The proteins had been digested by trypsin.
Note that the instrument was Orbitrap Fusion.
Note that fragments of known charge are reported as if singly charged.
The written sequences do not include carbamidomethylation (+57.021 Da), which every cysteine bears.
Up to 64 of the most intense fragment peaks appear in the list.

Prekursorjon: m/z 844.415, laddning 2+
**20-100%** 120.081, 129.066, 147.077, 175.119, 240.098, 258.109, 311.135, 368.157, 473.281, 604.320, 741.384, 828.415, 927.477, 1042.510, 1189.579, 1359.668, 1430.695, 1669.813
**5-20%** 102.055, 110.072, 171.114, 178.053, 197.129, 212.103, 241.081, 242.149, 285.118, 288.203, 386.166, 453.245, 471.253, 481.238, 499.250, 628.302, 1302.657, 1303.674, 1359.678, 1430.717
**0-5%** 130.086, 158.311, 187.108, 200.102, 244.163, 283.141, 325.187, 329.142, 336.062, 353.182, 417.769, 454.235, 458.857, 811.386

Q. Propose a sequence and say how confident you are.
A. {"EQAGLFDVSHMGQIR": "confident"}

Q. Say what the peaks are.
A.
102.06 a1+
110.07 H immonium
120.08 F immonium
129.07 int. AG
171.11 int. GL
175.12 y1+
187.11 int. VS
200.10 int. QA
240.10 b2-H2O+
241.08 b2-NH3+
242.15 int. QI
258.11 b2+
288.20 y2+
311.14 b3-H2O+
329.14 b3+
368.16 b4-H2O+
386.17 b4+
471.25 a5+
473.28 y4+
481.24 b5-H2O+
499.25 b5+
604.32 y5+
628.30 b6-H2O+
741.38 y6+
811.39 y7-NH3+
828.42 y7+
927.48 y8+
1042.51 y9+
1189.58 y10+
1302.66 y11+
1359.68 y12+
1430.72 y13+

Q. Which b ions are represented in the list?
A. b2, b3, b4 and b5.

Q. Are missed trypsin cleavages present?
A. No, none.

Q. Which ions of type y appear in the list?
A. y1, y2, y4, y5, y6, y7, y8, y9, y10, y11, y12 and y13.